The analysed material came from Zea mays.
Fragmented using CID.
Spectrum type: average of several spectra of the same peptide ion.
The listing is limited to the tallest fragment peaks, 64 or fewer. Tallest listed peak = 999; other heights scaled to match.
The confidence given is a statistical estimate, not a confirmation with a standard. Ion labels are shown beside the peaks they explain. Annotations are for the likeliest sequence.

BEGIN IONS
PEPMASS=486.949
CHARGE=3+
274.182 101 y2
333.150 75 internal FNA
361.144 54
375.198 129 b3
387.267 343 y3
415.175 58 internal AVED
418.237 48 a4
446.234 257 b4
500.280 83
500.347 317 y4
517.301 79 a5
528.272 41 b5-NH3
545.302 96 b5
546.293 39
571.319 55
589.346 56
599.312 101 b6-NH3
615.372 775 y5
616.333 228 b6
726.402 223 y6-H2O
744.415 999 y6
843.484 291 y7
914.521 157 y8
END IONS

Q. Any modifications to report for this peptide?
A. No modifications to list.

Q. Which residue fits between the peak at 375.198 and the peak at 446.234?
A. For a gap of 71.036, the match is alanine (A), with residue mass 71.037.

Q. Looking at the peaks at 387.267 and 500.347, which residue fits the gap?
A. A residue mass of 113.084, that of leucine or isoleucine (L/I), matches the observed gap of 113.080.

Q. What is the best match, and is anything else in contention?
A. LFNAVAVEDLIVR (very strong, 99%)

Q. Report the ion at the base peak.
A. That's y6 at m/z 744.415, in other words the last 6 residues (EDLIVR), charge 1+.

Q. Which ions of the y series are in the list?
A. y2, y3, y4, y5, y6, y7 and y8.

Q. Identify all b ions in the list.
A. b3, b4, b5 and b6.

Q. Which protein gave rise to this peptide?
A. Thiamine thiazole synthase 1, chloroplastic (THI1-1, Q41738), residues 187 to 199 (shared; other genes: 1).